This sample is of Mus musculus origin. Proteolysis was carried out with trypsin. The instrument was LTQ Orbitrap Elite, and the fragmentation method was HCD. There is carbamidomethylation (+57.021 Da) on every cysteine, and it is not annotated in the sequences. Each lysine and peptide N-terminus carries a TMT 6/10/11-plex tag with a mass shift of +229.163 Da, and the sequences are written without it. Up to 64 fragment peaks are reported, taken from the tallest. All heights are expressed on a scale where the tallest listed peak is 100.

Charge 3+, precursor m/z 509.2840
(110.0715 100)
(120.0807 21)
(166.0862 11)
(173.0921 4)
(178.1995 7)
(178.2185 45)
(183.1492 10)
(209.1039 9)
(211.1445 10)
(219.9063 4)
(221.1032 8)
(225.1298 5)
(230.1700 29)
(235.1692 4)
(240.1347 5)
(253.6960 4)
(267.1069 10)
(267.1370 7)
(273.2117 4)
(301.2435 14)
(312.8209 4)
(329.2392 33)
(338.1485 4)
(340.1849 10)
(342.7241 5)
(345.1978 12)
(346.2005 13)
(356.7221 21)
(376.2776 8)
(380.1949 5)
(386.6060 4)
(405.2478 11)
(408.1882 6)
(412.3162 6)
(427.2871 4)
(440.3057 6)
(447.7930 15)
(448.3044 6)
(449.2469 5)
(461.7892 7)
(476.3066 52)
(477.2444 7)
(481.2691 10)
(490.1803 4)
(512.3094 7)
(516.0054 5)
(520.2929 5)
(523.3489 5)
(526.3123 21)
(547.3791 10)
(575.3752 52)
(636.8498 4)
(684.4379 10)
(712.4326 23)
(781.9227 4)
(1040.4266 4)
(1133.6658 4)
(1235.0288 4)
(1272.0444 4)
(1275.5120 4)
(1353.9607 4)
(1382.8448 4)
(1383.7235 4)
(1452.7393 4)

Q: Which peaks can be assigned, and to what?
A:
110.0715,immonium H
120.0807,immonium F
166.0862,y1
173.0921,int. AT
183.1492,int. PL-CO
209.1039,int. HA
211.1445,int. PL
230.1700,cleaved tag
267.1069,int. EH
267.1370,y2
301.2435,a1
329.2392,b1
338.1485,int. EHA
340.1849,int. PLE
356.7221,b4++
380.1949,int. LEH
405.2478,b5++
461.7892,b6++
476.3066,b2
477.2444,int. HPLE
526.3123,b7++
547.3791,a3
575.3752,b3
684.4379,a4
712.4326,b4

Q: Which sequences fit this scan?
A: VFVHPLEHATF, confident

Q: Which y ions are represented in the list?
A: y1 and y2.